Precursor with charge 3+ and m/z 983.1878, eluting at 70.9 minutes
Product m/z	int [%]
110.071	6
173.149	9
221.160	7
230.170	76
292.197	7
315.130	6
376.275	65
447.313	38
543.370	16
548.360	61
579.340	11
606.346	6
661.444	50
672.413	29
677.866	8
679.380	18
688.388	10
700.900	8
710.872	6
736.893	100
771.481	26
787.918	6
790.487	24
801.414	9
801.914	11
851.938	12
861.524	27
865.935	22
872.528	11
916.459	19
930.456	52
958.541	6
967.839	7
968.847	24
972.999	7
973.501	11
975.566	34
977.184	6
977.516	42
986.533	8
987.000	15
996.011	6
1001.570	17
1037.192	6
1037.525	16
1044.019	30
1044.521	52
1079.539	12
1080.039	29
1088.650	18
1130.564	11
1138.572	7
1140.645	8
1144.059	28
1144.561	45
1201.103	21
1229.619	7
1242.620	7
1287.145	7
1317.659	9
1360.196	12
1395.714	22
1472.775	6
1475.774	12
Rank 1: [TMT6plex]-IK[Lactyl]EVTERAEDEEEINAELTAK[TMT6plex] (0.75)
Observed mass: 2946.542 Da
Ion assignments: 230.170 -> intact tag; 315.130 -> int(NAE); 376.275 -> y(1); 447.313 -> y(2); 543.370 -> b(2); 548.360 -> y(3); 579.340 -> b(7)^2; 606.346 -> b(8)-NH3^2; 661.444 -> y(4); 672.413 -> b(3); 679.380 -> b(9)^2; 736.893 -> b(10)^2; 771.481 -> b(4); 790.487 -> y(5); 801.414 -> b(11)^2; 801.914 -> b(11)^2 isotope; 861.524 -> y(6); 865.935 -> b(12)^2; 872.528 -> b(5); 930.456 -> b(13)^2; 958.541 -> y(7)-NH3; 975.566 -> y(7); 977.184 -> parent-H2O^3; 977.516 -> parent-NH3^3; 987.000 -> b(14)^2; 1001.570 -> b(6); 1044.019 -> b(15)^2; 1044.521 -> b(15)^2 isotope; 1079.539 -> b(16)^2; 1080.039 -> y(17)-H2O^2; 1088.650 -> y(8); 1138.572 -> y(18)^2; 1140.645 -> b(7)-NH3; 1144.059 -> b(17)^2; 1144.561 -> b(17)^2 isotope; 1242.620 -> b(19)-NH3^2; 1472.775 -> b(10); 1475.774 -> y(11)

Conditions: The sample originates from Mus musculus. The sample: strain: C57BL/6J; material: quadriceps muscle; extract: TiO2 phosphopeptide enrichment (acetyl-lysine flow-through); sex: male; mixed groups: young, aged, aged + Corylin, pooled reference. Enzyme used for proteolysis: trypsin. Acquisition instrument: Orbitrap Fusion Lumos.